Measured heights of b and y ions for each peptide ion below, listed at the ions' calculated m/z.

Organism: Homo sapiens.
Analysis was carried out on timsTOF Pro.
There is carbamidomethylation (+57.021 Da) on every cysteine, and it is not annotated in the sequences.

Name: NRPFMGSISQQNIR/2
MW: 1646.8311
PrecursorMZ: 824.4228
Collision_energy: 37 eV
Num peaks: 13
271.151 204 b2
402.246 224 y3
515.273 836 b4
530.305 204 y4
703.334 245 b6
745.395 918 y6
858.479 204 y7
903.451 428 b8
990.483 979 b9
1002.533 224 y9
1133.573 530 y10
1377.694 999 y12
1473.727 204 b13

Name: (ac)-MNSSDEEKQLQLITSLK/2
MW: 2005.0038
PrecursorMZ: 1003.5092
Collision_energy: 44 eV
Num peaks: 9
260.197 180 y2
375.133 278 b3
448.277 860 y4
674.445 513 y6
915.587 333 y8
1091.431 166 b9
1171.741 999 y10
1300.783 333 y11
1445.658 721 b12

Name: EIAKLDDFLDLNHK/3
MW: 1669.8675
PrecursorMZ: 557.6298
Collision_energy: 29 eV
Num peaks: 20
243.134 386 b2
284.172 420 y2
313.666 320 y5^2
370.208 333 y6^2
398.215 753 y3
443.743 153 y7^2
511.299 519 y4
555.350 160 b5
615.312 273 y10^2
626.326 999 y5
670.377 240 b6
679.359 553 y11^2
714.878 166 y12^2
739.410 519 y6
785.404 519 b7
886.478 67 y7
932.472 133 b8
1001.505 320 y8
1116.532 160 y9
1229.616 73 y10

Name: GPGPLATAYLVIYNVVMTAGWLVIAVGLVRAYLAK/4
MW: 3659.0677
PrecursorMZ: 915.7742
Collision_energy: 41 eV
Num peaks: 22
422.240 146 b5
594.325 853 b7
637.403 536 y12^2
665.362 256 b8
743.479 658 y14^2
820.504 366 y7
828.425 292 b9
836.519 414 y15^2
865.030 999 y16^2
900.548 634 y17^2
941.509 536 b10
951.072 707 y18^2
1016.592 341 y19^2
1040.578 353 b11
1066.127 280 y20^2
1115.661 305 y21^2
1153.662 292 b12
1160.715 134 y11
1172.682 609 y22^2
1273.799 828 y12
1372.867 122 y13
1430.768 122 b14

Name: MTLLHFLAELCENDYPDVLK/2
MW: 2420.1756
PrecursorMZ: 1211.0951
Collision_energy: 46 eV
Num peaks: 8
359.265 533 y3
571.345 999 y5
596.323 222 b5
734.408 843 y6
743.391 511 b6
856.475 244 b7
963.478 222 y8
1494.678 222 y12

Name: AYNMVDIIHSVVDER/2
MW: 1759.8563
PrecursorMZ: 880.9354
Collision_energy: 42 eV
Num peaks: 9
235.108 611 b2
304.162 666 y2
349.151 305 b3
694.286 943 b6
704.357 999 y6
807.371 721 b7
841.416 999 y7
954.500 583 y8
1182.611 472 y10

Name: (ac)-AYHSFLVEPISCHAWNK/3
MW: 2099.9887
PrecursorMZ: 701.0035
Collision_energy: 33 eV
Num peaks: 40
261.156 151 y2
328.169 34 y5^2
381.184 79 b6^2
408.185 111 y6^2
414.177 220 b3
430.719 87 b7^2
447.235 219 y3
451.701 180 y7^2
495.240 320 b8^2
501.209 320 b4
508.243 87 y8^2
518.272 179 y4
543.766 93 b9^2
556.769 714 y9^2
600.308 74 b10^2
621.290 187 y10^2
643.824 54 b11^2
648.278 455 b5
655.331 226 y5
670.824 59 y11^2
727.366 77 y12^2
761.362 999 b6
792.369 64 b13^2
800.901 98 y13^2
815.362 168 y6
827.888 40 b14^2
844.417 60 y14^2
860.430 412 b7
902.394 350 y7
912.946 62 y15^2
920.927 58 b15^2
977.949 164 b16^2
989.473 502 b8
994.478 56 y16^2
1015.478 135 y8
1112.531 234 y9
1199.609 16 b10
1241.573 64 y10
1286.642 40 b11
1340.642 74 y11

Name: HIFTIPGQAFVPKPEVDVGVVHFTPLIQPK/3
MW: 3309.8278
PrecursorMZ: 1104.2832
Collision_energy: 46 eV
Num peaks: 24
244.166 407 y2
251.150 150 b2
372.224 235 y3
398.219 71 b3
483.264 86 b9^2
499.266 342 b4
612.350 999 b5
668.393 428 y12^2
695.445 171 y6
766.425 86 b7
767.432 228 b14^2
796.493 342 y7
894.483 207 b8
939.001 649 b17^2
943.561 335 y8
1050.596 193 y19^2
1066.581 178 b20^2
1080.620 285 y9
1173.665 342 y21^2
1335.778 264 y12
1350.250 457 y25^2
1406.792 314 y26^2
1530.850 207 y28^2
1534.342 221 b28^2

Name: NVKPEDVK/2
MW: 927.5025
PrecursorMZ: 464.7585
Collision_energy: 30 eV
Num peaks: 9
246.181 187 y2
342.214 139 b3
361.208 66 y3
490.251 136 y4
587.304 999 y5
683.336 106 b6
715.398 480 y6
782.404 112 b7
814.467 30 y7